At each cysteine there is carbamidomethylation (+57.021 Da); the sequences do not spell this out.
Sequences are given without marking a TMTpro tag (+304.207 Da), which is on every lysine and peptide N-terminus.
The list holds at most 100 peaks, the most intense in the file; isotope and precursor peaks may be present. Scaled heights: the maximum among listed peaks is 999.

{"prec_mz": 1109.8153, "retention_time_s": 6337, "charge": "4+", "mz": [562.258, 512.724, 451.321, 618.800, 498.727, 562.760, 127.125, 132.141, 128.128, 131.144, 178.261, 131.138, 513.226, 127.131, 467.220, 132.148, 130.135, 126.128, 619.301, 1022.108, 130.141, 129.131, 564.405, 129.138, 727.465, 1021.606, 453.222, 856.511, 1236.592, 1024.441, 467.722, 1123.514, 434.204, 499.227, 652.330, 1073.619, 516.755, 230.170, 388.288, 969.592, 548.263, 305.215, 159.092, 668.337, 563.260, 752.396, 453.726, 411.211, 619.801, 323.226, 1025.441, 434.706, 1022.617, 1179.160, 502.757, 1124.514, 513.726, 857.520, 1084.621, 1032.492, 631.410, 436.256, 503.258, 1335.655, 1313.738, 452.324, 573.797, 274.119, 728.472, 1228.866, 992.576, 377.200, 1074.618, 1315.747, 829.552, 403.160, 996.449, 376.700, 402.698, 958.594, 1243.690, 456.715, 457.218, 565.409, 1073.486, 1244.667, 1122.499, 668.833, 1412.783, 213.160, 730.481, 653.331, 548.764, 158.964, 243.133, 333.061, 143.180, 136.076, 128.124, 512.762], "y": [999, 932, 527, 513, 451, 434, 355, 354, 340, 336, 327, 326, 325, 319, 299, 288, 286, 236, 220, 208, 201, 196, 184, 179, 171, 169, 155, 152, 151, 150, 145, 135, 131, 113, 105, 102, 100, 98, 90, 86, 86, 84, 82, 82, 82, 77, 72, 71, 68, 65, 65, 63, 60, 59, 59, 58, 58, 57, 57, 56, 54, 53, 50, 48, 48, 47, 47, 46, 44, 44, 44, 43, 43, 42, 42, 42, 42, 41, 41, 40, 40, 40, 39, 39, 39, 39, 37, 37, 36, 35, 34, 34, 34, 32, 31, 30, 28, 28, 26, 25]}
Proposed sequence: MSEM(ox)CEVLVYDSWEAEDPTKVVEDIEYLK
Probability correct: 85%
Next best: something unlisted (15%)
Molecular formula: C178[13C]21H310N36[15N]6O64S3
Calculated monoisotopic mass: 4435.1983 Da
Matched intensity: 47%
Cleavages seen: 11 of 28
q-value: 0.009
From protein: NADH dehydrogenase [ubiquinone] 1 alpha subcomplex subunit 10, mitochondrial (Ndufa10, Q99LC3)
Measured neutral mass: 4435.232 Da
Explained peaks:
ion	m/z
reporter ion	126.13
reporter ion	127.13
reporter ion	127.13
reporter ion	128.12
reporter ion	128.13
reporter ion	129.13
reporter ion	129.14
reporter ion	130.14
reporter ion	130.14
reporter ion	131.14
reporter ion	131.14
reporter ion	132.14
reporter ion	132.15
Imm-Y	136.08
Imm-W	159.09
cleaved tag	305.22
internal SWE	403.16
b1	436.26
y1	451.32
y1 isotope	452.32
y2	564.41
y2 isotope	565.41
internal PTK	631.41
b3	652.33
b3 isotope	653.33
y3	727.47
y3 isotope	728.47
internal PTKV	730.48
internal PTKVV	829.55
y4	856.51
y4 isotope	857.52
internal PTKVVE	958.59
y5	969.59
y12++	1021.61
y12++ isotope	1022.11
y12++ 2nd isotope	1022.62
b6-CH4SO	1024.44
b6-CH4SO isotope	1025.44
y6	1084.62
b7-CH4SO	1123.51
b7-CH4SO isotope	1124.51
y15++	1179.16
b8-CH4SO	1236.59
y16++	1243.69
b9-CH4SO	1335.66

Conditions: Organism of origin: Mus musculus. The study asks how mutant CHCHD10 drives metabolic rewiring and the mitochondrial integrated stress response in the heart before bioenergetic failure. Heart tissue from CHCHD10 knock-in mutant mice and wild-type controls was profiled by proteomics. Peptides were generated by digestion with trypsin. The fragmentation method was HCD, and the measurements were made on Orbitrap Fusion Lumos.